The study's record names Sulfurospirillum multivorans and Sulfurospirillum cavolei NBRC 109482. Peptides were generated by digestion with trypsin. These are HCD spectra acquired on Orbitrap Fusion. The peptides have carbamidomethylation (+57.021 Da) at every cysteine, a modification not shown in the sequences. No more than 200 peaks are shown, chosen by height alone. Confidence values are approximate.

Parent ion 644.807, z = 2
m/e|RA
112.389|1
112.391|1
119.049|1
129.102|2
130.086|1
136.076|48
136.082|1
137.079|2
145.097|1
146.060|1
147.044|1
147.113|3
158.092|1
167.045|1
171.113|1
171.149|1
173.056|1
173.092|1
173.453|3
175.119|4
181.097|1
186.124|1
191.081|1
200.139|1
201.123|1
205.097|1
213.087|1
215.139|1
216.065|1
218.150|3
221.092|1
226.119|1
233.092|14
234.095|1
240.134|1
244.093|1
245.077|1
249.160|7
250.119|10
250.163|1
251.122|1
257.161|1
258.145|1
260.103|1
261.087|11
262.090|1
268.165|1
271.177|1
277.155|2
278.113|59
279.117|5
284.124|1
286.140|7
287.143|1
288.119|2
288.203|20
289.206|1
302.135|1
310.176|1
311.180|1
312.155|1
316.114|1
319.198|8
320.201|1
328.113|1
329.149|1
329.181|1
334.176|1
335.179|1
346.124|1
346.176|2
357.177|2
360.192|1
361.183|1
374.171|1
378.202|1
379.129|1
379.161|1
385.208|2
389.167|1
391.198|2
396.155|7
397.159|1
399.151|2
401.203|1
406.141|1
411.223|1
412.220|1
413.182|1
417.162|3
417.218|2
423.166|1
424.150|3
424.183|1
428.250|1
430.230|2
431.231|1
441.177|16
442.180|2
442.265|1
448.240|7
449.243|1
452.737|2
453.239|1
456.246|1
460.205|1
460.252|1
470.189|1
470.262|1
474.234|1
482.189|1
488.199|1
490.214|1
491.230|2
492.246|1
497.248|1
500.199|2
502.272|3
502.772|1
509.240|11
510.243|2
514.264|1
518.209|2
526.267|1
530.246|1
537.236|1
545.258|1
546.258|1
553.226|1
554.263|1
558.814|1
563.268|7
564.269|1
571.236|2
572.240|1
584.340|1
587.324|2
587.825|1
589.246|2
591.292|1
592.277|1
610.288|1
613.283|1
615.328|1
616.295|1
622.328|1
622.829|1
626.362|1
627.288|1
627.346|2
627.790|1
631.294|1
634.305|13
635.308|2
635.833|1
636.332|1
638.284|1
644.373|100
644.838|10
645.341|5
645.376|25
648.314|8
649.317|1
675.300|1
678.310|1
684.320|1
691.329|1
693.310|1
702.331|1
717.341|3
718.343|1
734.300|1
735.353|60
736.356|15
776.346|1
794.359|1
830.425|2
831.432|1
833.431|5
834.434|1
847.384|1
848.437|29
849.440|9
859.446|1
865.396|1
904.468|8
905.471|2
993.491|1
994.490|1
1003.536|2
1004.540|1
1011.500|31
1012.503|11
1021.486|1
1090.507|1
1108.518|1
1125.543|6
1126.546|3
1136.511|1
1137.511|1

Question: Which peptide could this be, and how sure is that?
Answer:
#1 YNYITADETAK | high

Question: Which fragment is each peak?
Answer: 147.113 [y1 +K] | 218.150 [y2 +A] | 319.198 [y3 +T] | 448.240 [y4 +E] | 563.268 [y5 +D] | 634.305 [y6 +A] | 735.353 [y7 +T] | 848.437 [y8 +I] | 1011.500 [y9 +Y] | 1125.543 [y10 +N] | 278.113 [b2 +YN] | 441.177 [b3 +Y] | 554.263 [b4 +I] | 129.102 [y1-H2O] | 130.086 [y1-NH3] | 200.139 [y2-H2O] | 201.123 [y2-NH3] | 430.230 [y4-H2O] | 545.258 [y5-H2O] | 616.295 [y6-H2O] | 717.341 [y7-H2O] | 830.425 [y8-H2O] | 993.491 [y9-H2O] | 497.248 [y9-H2O^2] | 1108.518 [y10-NH3] | 260.103 [b2-H2O] | 261.087 [b2-NH3] | 423.166 [b3-H2O] | 424.150 [b3-NH3] | 537.236 [b4-NH3] | 638.284 [b5-NH3] | 250.119 [a2] | 413.182 [a3] | 526.267 [a4] | 145.097 [internal-TA-CO] | 173.092 [internal-TA] | 215.139 [internal-IT] | 245.077 [internal-DE] | 249.160 [internal-YI-CO] | 277.155 [internal-YI] | 284.124 [internal-ETA-H2O] | 288.119 [internal-TAD] | 302.135 [internal-ETA] | 316.114 [internal-ADE] | 328.113 [internal-DET-H2O] | 346.124 [internal-DET] | 360.192 [internal-YIT-H2O] | 378.202 [internal-YIT] | 391.198 [internal-NYI] | 401.203 [internal-ITAD] | 417.162 [internal-TADE] | 449.243 [internal-YITA] | 492.246 [internal-NYIT] | 136.076 [imm(Y)] | 137.079 [imm(Y) iso1] | 250.163 [internal-YI-CO iso1] | 251.122 [a2 iso1] | 262.090 [b2-NH3 iso1] | 279.117 [b2 iso1] | 320.201 [y3 iso1] | 431.231 [y4-H2O iso1] | 442.180 [b3 iso1] | 564.269 [y5 iso1] | 635.308 [y6 iso1] | 718.343 [y7-H2O iso1] | 736.356 [y7 iso1] | 831.432 [y8-H2O iso1] | 849.440 [y8 iso1] | 994.490 [y9-H2O iso1] | 1012.503 [y9 iso1] | 1126.546 [y10 iso1]

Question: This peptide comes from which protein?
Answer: Rhodanese domain-containing protein (SMUL_0902, A0AA86AL17, Sulfurospirillum multivorans), residues 29 to 39.

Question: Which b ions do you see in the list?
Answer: b2, b3 and b4.

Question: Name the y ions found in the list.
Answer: y1, y2, y3, y4, y5, y6, y7, y8, y9 and y10.